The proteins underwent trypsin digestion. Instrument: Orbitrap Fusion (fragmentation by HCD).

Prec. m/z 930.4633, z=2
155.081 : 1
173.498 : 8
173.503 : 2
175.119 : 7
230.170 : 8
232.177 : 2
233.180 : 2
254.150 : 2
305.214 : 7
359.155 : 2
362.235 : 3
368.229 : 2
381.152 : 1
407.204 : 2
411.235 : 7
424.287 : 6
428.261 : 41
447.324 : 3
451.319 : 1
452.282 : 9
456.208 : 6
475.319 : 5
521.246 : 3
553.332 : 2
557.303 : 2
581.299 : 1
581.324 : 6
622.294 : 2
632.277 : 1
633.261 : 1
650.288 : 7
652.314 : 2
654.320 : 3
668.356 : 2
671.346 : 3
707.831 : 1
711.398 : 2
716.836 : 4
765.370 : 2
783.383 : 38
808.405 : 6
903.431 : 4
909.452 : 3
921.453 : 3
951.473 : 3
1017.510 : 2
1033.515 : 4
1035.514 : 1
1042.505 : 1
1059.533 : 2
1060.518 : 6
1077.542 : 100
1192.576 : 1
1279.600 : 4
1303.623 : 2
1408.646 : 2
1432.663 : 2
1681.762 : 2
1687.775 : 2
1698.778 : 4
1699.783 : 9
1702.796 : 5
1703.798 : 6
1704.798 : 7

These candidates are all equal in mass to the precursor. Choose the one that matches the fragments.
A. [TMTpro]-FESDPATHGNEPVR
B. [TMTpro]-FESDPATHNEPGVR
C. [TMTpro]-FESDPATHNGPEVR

The answer is [TMTpro]-FESDPATHNEPGVR, option B. Number of matched b and y ions: 13 for A, 19 for B and 16 for C.

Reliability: 0.99
Fragment annotation: y10+ 1077.542 | y4+ 428.261 | b4+ 783.383 | b1+ 452.282 | y1+ 175.119 | y4-NH3+ 411.235 | internal PATHNE 650.288 | whole tag 305.214 | y10-NH3+ 1060.518 | a1+ 424.287 | b2+ 581.324 | y7+ 808.405 | y12+ 1279.600 | b10++ 716.836 | precursor-H2O++ 921.453 | y6+ 671.346 | y8+ 909.452 | b6+ 951.473 | internal PATHN 521.246 | y6-NH3+ 654.320 | y10-H2O+ 1059.533 | b3+ 668.356 | y5+ 557.303 | internal PGV 254.150 | b9++ 652.314 | y13+ 1408.646 | internal PATH 407.204 | b9+ 1303.623 | b10+ 1432.663 | a2+ 553.332 | internal PG 155.081 | internal HNE 381.152 | y11+ 1192.576 | b10-H2O++ 707.831